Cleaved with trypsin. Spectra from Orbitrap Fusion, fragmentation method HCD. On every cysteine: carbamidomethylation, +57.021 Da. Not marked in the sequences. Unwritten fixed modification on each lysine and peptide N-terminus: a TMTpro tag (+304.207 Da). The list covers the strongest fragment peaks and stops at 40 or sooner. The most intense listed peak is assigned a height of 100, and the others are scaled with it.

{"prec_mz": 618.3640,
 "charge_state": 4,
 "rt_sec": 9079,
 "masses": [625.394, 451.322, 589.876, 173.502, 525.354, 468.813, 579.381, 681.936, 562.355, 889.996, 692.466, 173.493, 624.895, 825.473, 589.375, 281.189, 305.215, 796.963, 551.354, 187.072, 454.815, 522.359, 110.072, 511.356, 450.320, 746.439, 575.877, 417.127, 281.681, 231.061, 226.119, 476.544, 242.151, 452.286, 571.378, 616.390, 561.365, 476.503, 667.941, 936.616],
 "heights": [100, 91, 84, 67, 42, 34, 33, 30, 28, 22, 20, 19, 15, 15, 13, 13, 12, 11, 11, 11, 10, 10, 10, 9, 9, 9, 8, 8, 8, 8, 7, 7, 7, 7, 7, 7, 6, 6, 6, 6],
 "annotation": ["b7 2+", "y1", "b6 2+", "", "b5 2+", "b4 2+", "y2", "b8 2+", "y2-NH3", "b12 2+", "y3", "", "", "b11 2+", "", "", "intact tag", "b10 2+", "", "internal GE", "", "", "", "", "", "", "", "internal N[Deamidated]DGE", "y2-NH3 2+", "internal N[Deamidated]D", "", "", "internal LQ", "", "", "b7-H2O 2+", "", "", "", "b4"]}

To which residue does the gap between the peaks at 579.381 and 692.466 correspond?
Between the peaks lies a gap of 113.085, matching leucine or isoleucine (L/I), for which the residue mass is 113.084.

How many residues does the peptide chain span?
It contains 15 residues.

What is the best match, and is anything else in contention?
KGAAIEALN[Deamidated]DGELQK (prob. 0.95)

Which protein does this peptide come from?
Hsc70-interacting protein (St13, Q99L47), residues 117 to 131.

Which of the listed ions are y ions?
y1, y2 and y3.